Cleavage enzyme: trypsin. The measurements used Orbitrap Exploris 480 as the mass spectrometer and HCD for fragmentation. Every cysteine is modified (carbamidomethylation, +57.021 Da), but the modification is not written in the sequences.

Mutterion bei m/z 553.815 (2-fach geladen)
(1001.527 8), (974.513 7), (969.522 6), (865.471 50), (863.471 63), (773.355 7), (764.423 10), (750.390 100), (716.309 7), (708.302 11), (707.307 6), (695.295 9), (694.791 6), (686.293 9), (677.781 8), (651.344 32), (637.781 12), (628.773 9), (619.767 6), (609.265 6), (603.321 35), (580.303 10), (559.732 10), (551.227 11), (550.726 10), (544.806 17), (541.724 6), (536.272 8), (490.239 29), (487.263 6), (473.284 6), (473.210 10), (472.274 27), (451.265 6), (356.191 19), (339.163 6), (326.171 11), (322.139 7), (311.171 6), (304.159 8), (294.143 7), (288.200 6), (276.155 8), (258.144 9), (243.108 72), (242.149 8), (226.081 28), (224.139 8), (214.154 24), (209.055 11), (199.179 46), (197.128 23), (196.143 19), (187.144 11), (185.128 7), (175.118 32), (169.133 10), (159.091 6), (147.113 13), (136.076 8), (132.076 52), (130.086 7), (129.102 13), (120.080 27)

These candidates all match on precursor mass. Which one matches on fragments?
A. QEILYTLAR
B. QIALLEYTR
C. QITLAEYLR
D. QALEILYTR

Option C, QITLAEYLR.

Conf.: 0.99
Assigned peaks: 175.118 is y1 +R; 288.200 is y2 +L; 451.265 is y3 +Y; 580.303 is y4 +E; 651.344 is y5 +A; 326.171 is y5 2+; 764.423 is y6 +L; 865.471 is y7 +T; 242.149 is b2 +QI; 224.139 is b2-H2O; 214.154 is a2; 544.806 is p-H2O 2+; 136.076 is immonium Y